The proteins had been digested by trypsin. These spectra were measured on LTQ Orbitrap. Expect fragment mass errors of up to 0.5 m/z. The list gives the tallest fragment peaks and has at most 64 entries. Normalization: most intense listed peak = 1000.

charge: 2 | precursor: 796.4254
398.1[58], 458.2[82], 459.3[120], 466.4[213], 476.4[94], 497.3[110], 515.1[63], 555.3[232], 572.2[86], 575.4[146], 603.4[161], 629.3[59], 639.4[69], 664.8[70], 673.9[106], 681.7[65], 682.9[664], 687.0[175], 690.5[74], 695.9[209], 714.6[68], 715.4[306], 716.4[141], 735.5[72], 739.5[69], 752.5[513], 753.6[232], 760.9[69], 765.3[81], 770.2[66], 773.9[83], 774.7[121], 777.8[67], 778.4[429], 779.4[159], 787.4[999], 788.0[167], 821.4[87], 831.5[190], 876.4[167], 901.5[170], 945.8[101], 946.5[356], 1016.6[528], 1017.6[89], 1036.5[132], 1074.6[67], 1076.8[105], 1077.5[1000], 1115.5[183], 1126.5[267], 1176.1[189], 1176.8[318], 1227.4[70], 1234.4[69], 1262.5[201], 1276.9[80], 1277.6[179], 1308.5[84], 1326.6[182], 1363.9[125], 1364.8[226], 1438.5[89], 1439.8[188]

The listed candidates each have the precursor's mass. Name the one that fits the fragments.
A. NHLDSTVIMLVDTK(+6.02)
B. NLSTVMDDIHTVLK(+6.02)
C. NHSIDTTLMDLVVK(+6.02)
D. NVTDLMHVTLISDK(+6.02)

Option B, NLSTVMDDIHTVLK(+6.02). For the b and y ions, the match counts are 3 for A, 19 for B, 2 for C and 7 for D.

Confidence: 0.99
Annotation: 466.4 is y4, 497.3 is b5-18, 603.4 is y5, 629.3 is b6-17, 639.4 is y11^2, 682.9 is y12^2, 739.5 is y13^2, 787.4 is precursor-18^2, 831.5 is y7, 876.4 is b8, 946.5 is y8, 1077.5 is y9, 1126.5 is b10, 1176.8 is y10, 1277.6 is y11, 1326.6 is b12, 1364.8 is y12, 1439.8 is b13